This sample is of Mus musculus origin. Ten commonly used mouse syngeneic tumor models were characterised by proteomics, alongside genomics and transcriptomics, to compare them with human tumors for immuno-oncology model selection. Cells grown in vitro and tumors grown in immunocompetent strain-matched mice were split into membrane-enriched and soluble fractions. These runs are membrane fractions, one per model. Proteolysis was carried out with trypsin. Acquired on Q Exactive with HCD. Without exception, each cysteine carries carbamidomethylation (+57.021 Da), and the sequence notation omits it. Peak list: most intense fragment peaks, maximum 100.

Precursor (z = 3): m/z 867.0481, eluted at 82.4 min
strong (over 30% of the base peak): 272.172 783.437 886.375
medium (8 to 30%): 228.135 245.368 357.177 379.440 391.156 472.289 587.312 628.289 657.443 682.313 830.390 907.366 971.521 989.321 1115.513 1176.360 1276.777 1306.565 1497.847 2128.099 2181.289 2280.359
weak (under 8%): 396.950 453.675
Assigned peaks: {"272.172": "y2 +PR", "472.289": "y4 +SI", "587.312": "y5 +D", "783.437": "y7 +PV", "1115.513": "y10 +GCD", "886.375": "y19++", "228.135": "b2 +NL", "357.177": "b3 +E", "628.289": "b6 +EAA", "682.313": "b7-NH3", "1306.565": "b16-H2O"}
Putative IDs:
* NLEEAAAEPGGGGGGGCGCDPVDSIPR (0.90)
PTMs: only the fixed ones; Calculated mass: 2598.1075 Da; Precursor error: +5.8 ppm; Share of listed intensity explained: 64%; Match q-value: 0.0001; Protein match: Inner nuclear membrane protein Man1 (Lemd3, Q9WU40); Location: 340-366; Taxon: Mus musculus; Precursor neutral mass: 2598.122 Da